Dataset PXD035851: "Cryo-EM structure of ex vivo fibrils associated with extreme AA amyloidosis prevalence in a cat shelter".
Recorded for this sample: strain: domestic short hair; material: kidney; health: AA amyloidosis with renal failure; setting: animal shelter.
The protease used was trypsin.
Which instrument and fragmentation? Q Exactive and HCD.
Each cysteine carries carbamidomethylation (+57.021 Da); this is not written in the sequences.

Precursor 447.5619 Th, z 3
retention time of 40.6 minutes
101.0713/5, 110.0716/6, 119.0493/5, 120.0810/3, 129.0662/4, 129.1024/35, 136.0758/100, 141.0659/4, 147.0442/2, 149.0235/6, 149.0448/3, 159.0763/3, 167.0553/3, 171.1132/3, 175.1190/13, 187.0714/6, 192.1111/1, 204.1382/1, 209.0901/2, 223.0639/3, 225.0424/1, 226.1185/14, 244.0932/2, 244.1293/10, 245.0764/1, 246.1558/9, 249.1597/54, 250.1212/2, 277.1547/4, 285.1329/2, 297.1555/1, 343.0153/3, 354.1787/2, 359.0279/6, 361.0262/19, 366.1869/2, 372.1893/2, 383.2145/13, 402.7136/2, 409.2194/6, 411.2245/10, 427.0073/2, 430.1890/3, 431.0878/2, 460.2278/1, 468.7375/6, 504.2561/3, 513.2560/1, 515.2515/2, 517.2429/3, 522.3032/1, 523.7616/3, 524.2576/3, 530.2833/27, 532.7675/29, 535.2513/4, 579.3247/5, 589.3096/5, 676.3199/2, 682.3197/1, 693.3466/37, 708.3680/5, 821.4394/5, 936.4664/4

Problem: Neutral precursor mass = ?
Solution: It is 1339.664 Da, since (m/z − 1.00728) × 3 gives that value.

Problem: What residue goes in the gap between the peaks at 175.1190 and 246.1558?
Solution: The step is 71.0368; alanine (A) has residue mass 71.0371 and matches it.

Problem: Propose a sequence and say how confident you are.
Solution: YIGADKYFHAR, probability 0.99

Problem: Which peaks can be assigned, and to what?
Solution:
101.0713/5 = int. GA-CO, 110.0716/6 = H immonium, 119.0493/5 = unassigned, 120.0810/3 = F immonium, 129.0662/4 = int. GA, 129.1024/35 = unassigned, 136.0758/100 = Y immonium, 141.0659/4 = unassigned, 147.0442/2 = unassigned, 149.0235/6 = unassigned, 149.0448/3 = unassigned, 159.0763/3 = int. AD-CO, 167.0553/3 = unassigned, 171.1132/3 = int. IG, 175.1190/13 = y1, 187.0714/6 = int. AD, 192.1111/1 = y3²⁺, 204.1382/1 = unassigned, 209.0901/2 = unassigned, 223.0639/3 = unassigned, 225.0424/1 = unassigned, 226.1185/14 = unassigned, 244.0932/2 = int. GAD, 244.1293/10 = int. DK, 245.0764/1 = unassigned, 246.1558/9 = y2, 249.1597/54 = a2, 250.1212/2 = unassigned, 277.1547/4 = b2, 285.1329/2 = int. FH, 297.1555/1 = unassigned, 343.0153/3 = unassigned, 354.1787/2 = unassigned, 359.0279/6 = unassigned, 361.0262/19 = unassigned, 366.1869/2 = y3-NH3, 372.1893/2 = int. GADK, 383.2145/13 = y3, 402.7136/2 = y6-NH3²⁺, 409.2194/6 = unassigned, 411.2245/10 = y6²⁺, 427.0073/2 = unassigned, 430.1890/3 = unassigned, 431.0878/2 = unassigned, 460.2278/1 = y7-NH3²⁺, 468.7375/6 = y7²⁺, 504.2561/3 = y8²⁺, 513.2560/1 = y4-NH3, 515.2515/2 = unassigned, 517.2429/3 = unassigned, 522.3032/1 = unassigned, 523.7616/3 = y9-H2O²⁺, 524.2576/3 = y9-NH3²⁺, 530.2833/27 = y4, 532.7675/29 = y9²⁺, 535.2513/4 = unassigned, 579.3247/5 = unassigned, 589.3096/5 = y10²⁺, 676.3199/2 = y5-NH3, 682.3197/1 = unassigned, 693.3466/37 = y5, 708.3680/5 = unassigned, 821.4394/5 = y6, 936.4664/4 = y7